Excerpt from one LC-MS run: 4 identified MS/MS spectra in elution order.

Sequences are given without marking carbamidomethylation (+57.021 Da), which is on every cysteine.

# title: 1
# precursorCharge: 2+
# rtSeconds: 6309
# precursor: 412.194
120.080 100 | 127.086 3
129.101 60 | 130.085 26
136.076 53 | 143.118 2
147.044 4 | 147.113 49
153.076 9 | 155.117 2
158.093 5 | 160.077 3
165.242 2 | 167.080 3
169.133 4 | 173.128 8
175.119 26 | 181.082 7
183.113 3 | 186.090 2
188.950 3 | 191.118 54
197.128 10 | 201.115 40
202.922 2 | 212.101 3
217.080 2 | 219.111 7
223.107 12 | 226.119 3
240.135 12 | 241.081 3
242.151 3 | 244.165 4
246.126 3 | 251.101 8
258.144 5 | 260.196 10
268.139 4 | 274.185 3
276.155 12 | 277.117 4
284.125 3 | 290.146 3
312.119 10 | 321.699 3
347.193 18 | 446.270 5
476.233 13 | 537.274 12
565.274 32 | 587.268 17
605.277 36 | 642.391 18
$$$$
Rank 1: AFEEAEK
Confidence: confident
Matched intensity: 54%
Backbone bonds with an ion: 5 of 6
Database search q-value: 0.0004
Source protein: Transitional endoplasmic reticulum ATPase (VCP, P55072)
Protein positions: 289-295
Order not shown by the fragments: A1-F2
What each peak is:
- 120.080: imm. F
- 129.101: y1-H2O
- 130.085: y1-NH3
- 147.113: y1
- 191.118: a2
- 219.111: b2
- 258.144: y2-H2O
- 276.155: y2
- 277.117: internal FE
- 347.193: y3
- 476.233: y4
- 587.268: y5-H2O
- 605.277: y5

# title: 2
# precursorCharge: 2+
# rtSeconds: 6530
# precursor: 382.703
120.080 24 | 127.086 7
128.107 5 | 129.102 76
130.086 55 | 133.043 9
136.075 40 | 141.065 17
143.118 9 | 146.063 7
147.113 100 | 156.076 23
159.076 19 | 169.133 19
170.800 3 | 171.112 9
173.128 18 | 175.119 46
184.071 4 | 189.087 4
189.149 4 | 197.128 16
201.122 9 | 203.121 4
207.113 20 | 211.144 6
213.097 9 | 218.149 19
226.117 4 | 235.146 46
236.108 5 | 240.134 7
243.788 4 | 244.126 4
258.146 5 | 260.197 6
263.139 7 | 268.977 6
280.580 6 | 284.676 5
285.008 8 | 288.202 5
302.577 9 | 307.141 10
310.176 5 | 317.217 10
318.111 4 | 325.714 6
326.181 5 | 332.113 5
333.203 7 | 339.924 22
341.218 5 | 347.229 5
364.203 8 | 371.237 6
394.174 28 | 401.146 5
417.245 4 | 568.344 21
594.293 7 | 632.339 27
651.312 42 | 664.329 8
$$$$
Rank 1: LGSISCK
Confidence: confident
Matched intensity: 38%
Backbone bonds with an ion: 6 of 6
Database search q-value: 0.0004
Source protein: Tyrosine--tRNA ligase, cytoplasmic (YARS1, P54577)
Protein positions: 514-520
Order not shown by the fragments: none
What each peak is:
- 129.102: y1-H2O
- 130.086: y1-NH3
- 133.043: imm. C(cam)
- 143.118: a2
- 147.113: y1
- 171.112: b2
- 240.134: b3-H2O
- 258.146: b3
- 307.141: y2
- 394.174: y3
- 594.293: y5
- 651.312: y6

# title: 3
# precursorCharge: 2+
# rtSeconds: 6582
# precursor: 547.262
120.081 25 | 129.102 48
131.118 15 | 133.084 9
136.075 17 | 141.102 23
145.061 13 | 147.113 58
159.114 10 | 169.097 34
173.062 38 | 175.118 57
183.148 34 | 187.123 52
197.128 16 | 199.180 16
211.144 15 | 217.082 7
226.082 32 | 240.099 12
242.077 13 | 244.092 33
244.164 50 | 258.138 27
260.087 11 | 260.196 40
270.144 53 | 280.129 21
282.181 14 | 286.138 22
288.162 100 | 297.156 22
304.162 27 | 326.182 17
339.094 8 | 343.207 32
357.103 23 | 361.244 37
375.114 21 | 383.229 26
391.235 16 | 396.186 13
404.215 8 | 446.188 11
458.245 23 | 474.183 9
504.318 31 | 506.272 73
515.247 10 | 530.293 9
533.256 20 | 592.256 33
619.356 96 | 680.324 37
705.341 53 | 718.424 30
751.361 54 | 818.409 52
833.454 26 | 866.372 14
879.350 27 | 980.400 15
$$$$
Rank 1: ENVAFEQEK
Confidence: probable
Matched intensity: 19%
Backbone bonds with an ion: 6 of 8
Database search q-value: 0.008
Source protein: Serine beta-lactamase-like protein LACTB, mitochondrial (LACTB, P83111)
Protein positions: 244-252
Order not shown by the fragments: E1-N2, Q7-E8
What each peak is:
- 120.081: imm. F
- 129.102: y1-H2O
- 147.113: y1
- 226.082: b2-H2O
- 244.092: b2
- 396.186: b4-H2O
- 404.215: y3
- 515.247: y4-H2O
- 533.256: y4
- 680.324: y5
- 751.361: y6
Probably mixed in: DGSDVIYPAR, charge 2, m/z 546.77; its peaks: y1 175.118, b3 260.087, y3 343.207, b4 375.114, b5 474.183, y4 506.272, y5 619.356, y6 718.424, y7 833.454

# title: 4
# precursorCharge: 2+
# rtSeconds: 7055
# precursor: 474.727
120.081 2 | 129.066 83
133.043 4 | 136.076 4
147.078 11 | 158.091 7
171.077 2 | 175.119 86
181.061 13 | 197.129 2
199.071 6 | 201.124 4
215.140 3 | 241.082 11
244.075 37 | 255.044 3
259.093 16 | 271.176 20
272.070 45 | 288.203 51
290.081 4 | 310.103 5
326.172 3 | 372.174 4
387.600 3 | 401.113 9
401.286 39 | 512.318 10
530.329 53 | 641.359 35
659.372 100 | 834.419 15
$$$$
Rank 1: ECEEIIR
Confidence: confident
Matched intensity: 72%
Backbone bonds with an ion: 5 of 6
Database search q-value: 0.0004
Source protein: Fibrinogen beta chain (FGB, P02675)
Protein positions: 240-246
Order not shown by the fragments: E1-C2
What each peak is:
- 133.043: imm. C(cam)
- 158.091: y1-NH3
- 175.119: y1
- 241.082: internal EE-H2O
- 259.093: internal EE
- 271.176: y2-NH3
- 272.070: b2-H2O
- 288.203: y2
- 290.081: b2
- 372.174: internal EEI
- 401.113: b3-H2O
- 401.286: y3
- 512.318: y4-H2O
- 530.329: y4
- 641.359: y5-H2O
- 659.372: y5

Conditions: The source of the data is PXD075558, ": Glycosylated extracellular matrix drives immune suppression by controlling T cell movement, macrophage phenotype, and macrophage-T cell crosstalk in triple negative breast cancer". The sample comes from Homo sapiens. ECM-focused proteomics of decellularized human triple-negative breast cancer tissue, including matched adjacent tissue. Digested with trypsin. The mass spectrometer was Q Exactive.